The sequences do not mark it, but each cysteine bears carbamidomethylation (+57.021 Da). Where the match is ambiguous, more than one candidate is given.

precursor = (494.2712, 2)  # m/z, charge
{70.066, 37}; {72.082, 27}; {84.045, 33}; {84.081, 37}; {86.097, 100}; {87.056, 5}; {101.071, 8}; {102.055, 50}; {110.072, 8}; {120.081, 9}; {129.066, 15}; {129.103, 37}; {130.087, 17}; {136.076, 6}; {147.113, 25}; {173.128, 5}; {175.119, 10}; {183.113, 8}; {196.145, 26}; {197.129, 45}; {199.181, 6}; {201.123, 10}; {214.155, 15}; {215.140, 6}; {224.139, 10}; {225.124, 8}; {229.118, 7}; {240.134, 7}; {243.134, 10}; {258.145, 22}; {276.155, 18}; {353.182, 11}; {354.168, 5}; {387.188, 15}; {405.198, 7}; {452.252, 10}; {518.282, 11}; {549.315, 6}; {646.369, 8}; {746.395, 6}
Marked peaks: immonium L/I (86.097); immonium E (102.055); y1-H2O (129.103); immonium K-NH3 (84.081); immonium E-H2O (84.045); immonium V (72.082); y1 (147.113); y2-H2O (258.145); y2 (276.155); y1-NH3 (130.087); a2 (214.155); y3-H2O (387.188); y4 (518.282); b3-H2O (353.182); int IE (243.134); b2-H2O (224.139); b4-H2O (452.252); int EV-CO (201.123); a1 (101.071); b2-NH3 (225.124); int EV (229.118); y3 (405.198); int IE-CO (215.140); y6 (746.395); b3-NH3 (354.168)
Peptide call: QIEVLEEK
Certainty: 99%
Formula: C43H74N10O16
Mass error: -0.6 ppm
Share of listed intensity explained: 71%
Backbone bonds with an ion: 5 of 7
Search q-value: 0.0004
Observed mass: 986.528 Da

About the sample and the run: Peptides were generated by digestion with trypsin. The data were collected using HCD fragmentation.